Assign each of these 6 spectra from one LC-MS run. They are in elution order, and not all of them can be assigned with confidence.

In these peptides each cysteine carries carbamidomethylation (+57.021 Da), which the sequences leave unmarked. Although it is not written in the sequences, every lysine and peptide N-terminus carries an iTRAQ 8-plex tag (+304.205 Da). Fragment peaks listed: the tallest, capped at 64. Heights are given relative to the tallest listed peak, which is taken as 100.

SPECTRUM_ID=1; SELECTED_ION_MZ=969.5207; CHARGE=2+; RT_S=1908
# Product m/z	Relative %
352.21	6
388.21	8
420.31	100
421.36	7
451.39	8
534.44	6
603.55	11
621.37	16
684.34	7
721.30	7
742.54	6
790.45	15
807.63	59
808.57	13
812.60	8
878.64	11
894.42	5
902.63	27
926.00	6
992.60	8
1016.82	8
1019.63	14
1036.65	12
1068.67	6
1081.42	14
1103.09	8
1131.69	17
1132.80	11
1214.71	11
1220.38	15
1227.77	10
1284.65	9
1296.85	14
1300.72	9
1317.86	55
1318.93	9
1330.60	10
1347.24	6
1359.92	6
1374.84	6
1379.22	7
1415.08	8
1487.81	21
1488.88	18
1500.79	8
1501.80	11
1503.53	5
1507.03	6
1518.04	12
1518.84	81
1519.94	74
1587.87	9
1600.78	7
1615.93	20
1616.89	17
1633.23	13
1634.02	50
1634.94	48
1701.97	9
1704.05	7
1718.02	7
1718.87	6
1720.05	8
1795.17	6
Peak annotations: 420.31 = b1, 421.36 = b1 M+1, 451.39 = y1, 621.37 = b3, 790.45 = y4-17, 807.63 = y4, 808.57 = y4 M+1, 902.63 = b6, 1019.63 = y6-17, 1036.65 = y6, 1131.69 = b8 or y7-18, 1227.77 = b9-18, 1300.72 = y9-17, 1317.86 = y9, 1318.93 = y9 M+1, 1487.81 = b11, 1488.88 = b11 M+1, 1500.79 = y11-18, 1501.80 = y11-17, 1518.84 = y11, 1519.94 = y11 M+1
Putative IDs: {"N(+0.98)SNPALNDNLEK": "strong", "NSN(+0.98)PALNDNLEK": "very weak"}
The peaks do not settle the modification site.
Calculated monoisotopic mass: 1937.0315 Da
Bond coverage: 5 of 11
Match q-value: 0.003
Precursor neutral mass: 1937.027 Da
Stretches of unproven order: S2-N3, P4-L6, N7-D8, N9-E11

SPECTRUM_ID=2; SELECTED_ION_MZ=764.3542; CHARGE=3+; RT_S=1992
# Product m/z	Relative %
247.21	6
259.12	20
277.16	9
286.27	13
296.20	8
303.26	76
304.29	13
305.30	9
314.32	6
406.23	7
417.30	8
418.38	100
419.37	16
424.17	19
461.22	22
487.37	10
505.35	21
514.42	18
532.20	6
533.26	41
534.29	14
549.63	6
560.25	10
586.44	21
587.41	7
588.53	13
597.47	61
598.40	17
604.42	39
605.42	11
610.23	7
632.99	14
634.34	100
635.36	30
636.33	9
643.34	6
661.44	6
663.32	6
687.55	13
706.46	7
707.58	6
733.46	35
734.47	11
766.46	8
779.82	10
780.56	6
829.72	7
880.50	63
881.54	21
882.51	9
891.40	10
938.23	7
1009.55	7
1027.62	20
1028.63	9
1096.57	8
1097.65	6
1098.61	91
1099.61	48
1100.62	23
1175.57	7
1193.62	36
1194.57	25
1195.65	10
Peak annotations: 286.27 = y2-17, 303.26 = y2, 418.38 = b1 or y3, 487.37 = b2-18, 505.35 = b2 or y8^2, 533.26 = y4, 534.29 = y4 M+1, 586.44 = b3-18, 587.41 = b3-18 M+1, 588.53 = y10-18^2, 597.47 = y10^2, 604.42 = b3, 605.42 = b3 M+1, 632.99 = y11^2 or b9-18^2, 634.34 = y5, 635.36 = y5 M+1, 706.46 = b10^2, 733.46 = y6, 734.47 = y6 M+1, 779.82 = b11^2, 829.72 = b12^2, 880.50 = y7, 881.54 = y7 M+1, 1027.62 = b6, 1028.63 = b6 M+1, 1096.57 = y9, 1097.65 = y9 M+1, 1098.61 = b7, 1099.61 = b7 M+1, 1175.57 = y10-18, 1193.62 = y10, 1194.57 = y10 M+1
Putative IDs: {"LSVM(+31.99)EMAPSEM(+15.99)VTDDQR": "weak", "LSVMEM(+31.99)APSEM(+15.99)VTDDQR": "very weak"}
The peaks do not settle the modification site.
Precursor neutral mass: 2290.041 Da

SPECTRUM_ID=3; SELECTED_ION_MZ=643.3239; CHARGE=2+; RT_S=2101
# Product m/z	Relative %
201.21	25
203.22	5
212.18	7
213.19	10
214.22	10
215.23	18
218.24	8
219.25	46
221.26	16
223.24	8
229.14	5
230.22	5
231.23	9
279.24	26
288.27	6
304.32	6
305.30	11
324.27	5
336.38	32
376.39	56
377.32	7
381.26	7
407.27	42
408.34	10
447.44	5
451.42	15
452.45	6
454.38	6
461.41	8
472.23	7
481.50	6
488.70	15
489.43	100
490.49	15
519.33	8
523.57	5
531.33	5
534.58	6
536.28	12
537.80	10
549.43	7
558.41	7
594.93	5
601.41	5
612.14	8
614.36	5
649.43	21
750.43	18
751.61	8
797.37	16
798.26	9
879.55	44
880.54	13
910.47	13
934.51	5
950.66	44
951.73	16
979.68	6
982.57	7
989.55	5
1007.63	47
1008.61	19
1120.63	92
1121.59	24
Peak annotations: 279.24 = y2, 336.38 = y3, 376.39 = b1, 377.32 = b1 M+1, 407.27 = y4, 408.34 = y4 M+1, 461.41 = a2, 489.43 = b2, 490.49 = b2 M+1, 536.28 = y5, 649.43 = b3, 750.43 = b4, 751.61 = b4 M+1, 797.37 = y7, 798.26 = y7 M+1, 879.55 = b5, 880.54 = b5 M+1, 910.47 = y8, 950.66 = b6, 951.73 = b6 M+1, 979.68 = a7, 989.55 = b7-18, 1007.63 = b7, 1008.61 = b7 M+1, 1120.63 = b8, 1121.59 = b8 M+1
Putative IDs: {"AICTEAGLM(+15.99)": "very strong"}
Calculated monoisotopic mass: 1284.6361 Da
Bond coverage: 8 of 8
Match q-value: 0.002
Precursor neutral mass: 1284.633 Da
Stretches of unproven order: none

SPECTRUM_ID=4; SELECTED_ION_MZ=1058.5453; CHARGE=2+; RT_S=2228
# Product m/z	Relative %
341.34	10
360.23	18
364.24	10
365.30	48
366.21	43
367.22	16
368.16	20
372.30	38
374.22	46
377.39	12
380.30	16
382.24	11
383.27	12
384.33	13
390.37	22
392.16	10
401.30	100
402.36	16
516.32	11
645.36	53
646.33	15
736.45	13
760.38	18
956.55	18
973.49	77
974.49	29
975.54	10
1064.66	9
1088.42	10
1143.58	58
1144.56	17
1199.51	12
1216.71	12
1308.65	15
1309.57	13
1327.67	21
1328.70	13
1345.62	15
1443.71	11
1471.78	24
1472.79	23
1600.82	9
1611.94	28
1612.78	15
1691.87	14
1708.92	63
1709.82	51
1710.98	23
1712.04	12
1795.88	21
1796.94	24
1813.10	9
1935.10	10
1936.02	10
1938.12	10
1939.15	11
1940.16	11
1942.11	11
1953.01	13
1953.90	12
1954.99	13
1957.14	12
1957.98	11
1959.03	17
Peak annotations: 364.24 = a1, 383.27 = y3-18, 384.33 = y3-17, 392.16 = b1, 401.30 = y3, 402.36 = y3 M+1, 516.32 = y4, 645.36 = y5, 646.33 = y5 M+1, 760.38 = y6, 956.55 = y8-17, 973.49 = y8, 974.49 = y8 M+1, 1088.42 = y9, 1143.58 = b8, 1144.56 = b8 M+1, 1216.71 = y10, 1327.67 = y11-17, 1328.70 = y11-17 M+1, 1443.71 = y12, 1471.78 = b11, 1472.79 = b11 M+1, 1600.82 = b12, 1611.94 = y14, 1612.78 = y14 M+1, 1942.11 = b15
Putative IDs: {"SP(+15.99)PAVQQDNVDEDLIR": "weak", "SPP(+15.99)AVQQDNVDEDLIR": "very weak"}
The peaks do not settle the modification site.
Precursor neutral mass: 2115.076 Da

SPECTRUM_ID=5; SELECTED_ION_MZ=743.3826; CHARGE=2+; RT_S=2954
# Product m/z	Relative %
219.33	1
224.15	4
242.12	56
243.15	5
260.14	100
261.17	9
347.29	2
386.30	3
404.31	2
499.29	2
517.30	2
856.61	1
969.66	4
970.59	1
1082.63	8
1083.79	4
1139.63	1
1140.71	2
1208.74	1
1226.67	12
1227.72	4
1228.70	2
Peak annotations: 242.12 = y3-18, 260.14 = y3, 347.29 = y4, 386.30 = y5-18, 499.29 = y6-18, 517.30 = y6, 969.66 = b5, 970.59 = b5 M+1, 1082.63 = b6, 1083.79 = b6 M+1, 1139.63 = b7, 1208.74 = b8-18, 1226.67 = b8, 1227.72 = b8 M+1
Putative IDs: {"GEW(+31.99)FLLGSPGS": "strong"}
Calculated monoisotopic mass: 1484.7454 Da
Bond coverage: 4 of 10
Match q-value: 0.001
Precursor neutral mass: 1484.751 Da
Stretches of unproven order: G1-L5, P9-S11

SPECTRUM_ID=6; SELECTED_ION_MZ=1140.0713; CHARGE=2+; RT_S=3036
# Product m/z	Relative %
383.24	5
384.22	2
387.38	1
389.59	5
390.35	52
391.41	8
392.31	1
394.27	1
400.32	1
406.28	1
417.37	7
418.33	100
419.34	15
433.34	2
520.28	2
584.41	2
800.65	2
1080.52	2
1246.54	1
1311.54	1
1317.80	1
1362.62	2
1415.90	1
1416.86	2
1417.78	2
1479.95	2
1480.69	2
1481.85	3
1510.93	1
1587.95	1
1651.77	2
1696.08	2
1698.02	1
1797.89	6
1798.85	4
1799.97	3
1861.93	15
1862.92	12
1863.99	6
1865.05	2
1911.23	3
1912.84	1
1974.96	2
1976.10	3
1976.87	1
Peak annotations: 390.35 = a1, 418.33 = b1, 419.34 = b1 M+1, 584.41 = y4, 1479.95 = y12, 1481.85 = a11, 1861.93 = y16, 1862.92 = y16 M+1
Putative IDs: {"LPIGDVATQYFADRDM(+15.99)F": "very weak"}
Precursor neutral mass: 2278.128 Da

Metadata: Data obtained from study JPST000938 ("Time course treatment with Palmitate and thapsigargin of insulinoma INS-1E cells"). Sample source (organism): Rattus rattus. Proteins were proteolysed with trypsin. The peptide ions were fragmented by CID; the mass spectrometer was LTQ Orbitrap Velos. Fragment m/z values are accurate only to about 0.5.